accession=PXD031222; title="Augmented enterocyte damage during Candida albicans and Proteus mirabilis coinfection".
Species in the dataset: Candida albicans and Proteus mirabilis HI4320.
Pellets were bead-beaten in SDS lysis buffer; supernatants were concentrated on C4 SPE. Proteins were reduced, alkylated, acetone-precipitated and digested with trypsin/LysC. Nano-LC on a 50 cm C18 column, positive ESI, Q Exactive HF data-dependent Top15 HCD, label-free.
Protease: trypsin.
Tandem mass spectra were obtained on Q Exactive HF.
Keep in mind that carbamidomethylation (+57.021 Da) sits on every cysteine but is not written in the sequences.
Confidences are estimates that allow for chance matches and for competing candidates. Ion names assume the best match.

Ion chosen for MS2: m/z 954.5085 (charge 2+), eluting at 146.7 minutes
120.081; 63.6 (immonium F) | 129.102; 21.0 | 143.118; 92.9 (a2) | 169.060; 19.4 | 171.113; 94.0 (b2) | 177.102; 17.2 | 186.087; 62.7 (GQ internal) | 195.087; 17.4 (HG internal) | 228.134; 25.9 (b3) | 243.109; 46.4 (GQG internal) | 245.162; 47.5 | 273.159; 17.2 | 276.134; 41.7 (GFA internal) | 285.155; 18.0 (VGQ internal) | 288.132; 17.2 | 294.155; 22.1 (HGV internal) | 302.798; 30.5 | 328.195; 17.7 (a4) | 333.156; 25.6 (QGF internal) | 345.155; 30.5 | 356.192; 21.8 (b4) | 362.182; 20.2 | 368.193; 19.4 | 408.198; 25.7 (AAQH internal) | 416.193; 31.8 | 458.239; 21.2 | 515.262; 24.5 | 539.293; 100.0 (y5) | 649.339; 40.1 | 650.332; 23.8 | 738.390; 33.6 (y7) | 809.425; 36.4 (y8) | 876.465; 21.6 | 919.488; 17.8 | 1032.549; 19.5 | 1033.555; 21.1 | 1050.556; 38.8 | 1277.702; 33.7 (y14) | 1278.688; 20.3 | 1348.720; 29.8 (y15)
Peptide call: AVGQGFAGGLGALAAQHGVNI
Chance of being right: 0.90
Other contenders: n/a
Modified residues: none; Elemental formula: C84H134N26O25; Monoisotopic mass: 1907.0013 Da; Error: +0.6 ppm; Bond coverage: 8 of 20; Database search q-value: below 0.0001; Source protein: Tellurite resistance protein (terE, B4EW71); Species: Proteus mirabilis; Measured neutral mass: 1907.002 Da; Residues the ladder does not order: A1-V2, G5-F6, G8-L13, A15-Q16, H17-I21